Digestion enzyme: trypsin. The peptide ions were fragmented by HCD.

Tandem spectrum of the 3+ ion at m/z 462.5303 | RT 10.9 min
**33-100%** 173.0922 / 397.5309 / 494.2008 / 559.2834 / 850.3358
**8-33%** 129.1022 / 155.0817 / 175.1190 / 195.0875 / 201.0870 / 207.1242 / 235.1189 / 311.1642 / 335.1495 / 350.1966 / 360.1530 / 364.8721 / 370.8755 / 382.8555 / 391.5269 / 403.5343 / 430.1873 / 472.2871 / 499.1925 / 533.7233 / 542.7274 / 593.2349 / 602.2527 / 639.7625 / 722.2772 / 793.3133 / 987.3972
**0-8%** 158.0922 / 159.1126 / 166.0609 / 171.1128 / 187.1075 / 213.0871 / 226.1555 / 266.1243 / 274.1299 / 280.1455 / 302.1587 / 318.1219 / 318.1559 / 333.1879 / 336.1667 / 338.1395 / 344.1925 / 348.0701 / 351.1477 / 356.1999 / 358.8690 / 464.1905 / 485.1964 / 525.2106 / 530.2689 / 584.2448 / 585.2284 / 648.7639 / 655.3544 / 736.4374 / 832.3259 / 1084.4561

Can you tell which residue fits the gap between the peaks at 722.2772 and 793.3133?
For a gap of 71.0361, the match is alanine (A), with residue mass 71.0371.

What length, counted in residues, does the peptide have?
Length: 12 residues.

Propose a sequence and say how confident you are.
1) AETPHGAEEEC(+57.02)R	0.99

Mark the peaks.
  158.0922 y1-NH3
  173.0922 a2
  175.1190 y1
  195.0875 int(HG)
  201.0870 b2
  207.1242 int(PH-CO)
  235.1189 int(PH)
  266.1243 int(HGA)
  318.1219 y2-NH3
  318.1559 int(TPH-H2O)
  335.1495 y2
  336.1667 int(TPH)
  464.1905 y3
  485.1964 y8-H2O++
  494.2008 y8++
  533.7233 y9-H2O++
  542.7274 y9++
  584.2448 y10-H2O++
  593.2349 y4
  648.7639 y11-H2O++
  722.2772 y5
  793.3133 y6
  832.3259 y7-H2O
  850.3358 y7
  987.3972 y8
  1084.4561 y9

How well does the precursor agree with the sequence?
The mass error is +1.0 ppm, as the calculated m/z is 462.5299.

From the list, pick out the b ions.
b2.